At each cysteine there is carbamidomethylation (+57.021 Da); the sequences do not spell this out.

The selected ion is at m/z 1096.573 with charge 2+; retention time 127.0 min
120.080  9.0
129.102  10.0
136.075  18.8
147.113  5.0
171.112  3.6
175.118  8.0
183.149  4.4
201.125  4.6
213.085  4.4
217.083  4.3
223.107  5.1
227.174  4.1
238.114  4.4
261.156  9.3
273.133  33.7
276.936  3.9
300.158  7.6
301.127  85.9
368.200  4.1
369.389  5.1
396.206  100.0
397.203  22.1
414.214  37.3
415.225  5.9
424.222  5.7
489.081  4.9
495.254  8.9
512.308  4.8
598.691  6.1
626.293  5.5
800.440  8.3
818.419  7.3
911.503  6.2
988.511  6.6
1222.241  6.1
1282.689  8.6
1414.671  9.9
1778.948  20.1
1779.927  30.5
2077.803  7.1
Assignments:
y1 +K: 147.113
y2 +N: 261.156
y3 +Y: 424.222
y4 +A: 495.254
y5 +M: 626.293
y16: 1778.948
b2 +HY: 301.127
b3 +L: 414.214
b8: 911.503
y1-H2O: 129.102
b3-H2O: 396.206
a2: 273.133
int(LS): 201.125
int(IL): 227.174
imm. Y: 136.075
Top hit: HYLPLSSILNTLDVMAYNK (0.90)
Modifications: none; Formula: C100H158N24O29S; Calculated monoisotopic mass: 2191.1347 Da; Share of listed intensity explained: 65%; Bond coverage: 8 of 18; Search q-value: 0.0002; Taxon: Rattus norvegicus; Measured neutral mass: 2191.131 Da; Stretches of unproven order: H1-Y2, P4-I8, L9-V14

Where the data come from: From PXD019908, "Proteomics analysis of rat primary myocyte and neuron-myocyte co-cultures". The biological material was derived from Rattus norvegicus. The study asks how sympathetic neurons affect cardiomyocyte network dynamics and conduction, using neonatal rat cardiomyocyte monocultures and sympathetic stellate neuron–cardiomyocyte co-cultures. Label-free proteomics compared co-cultures with myocyte monocultures. Only the co-culture runs are in this set. Peptides were produced with trypsin as the protease. MS used: Q Exactive.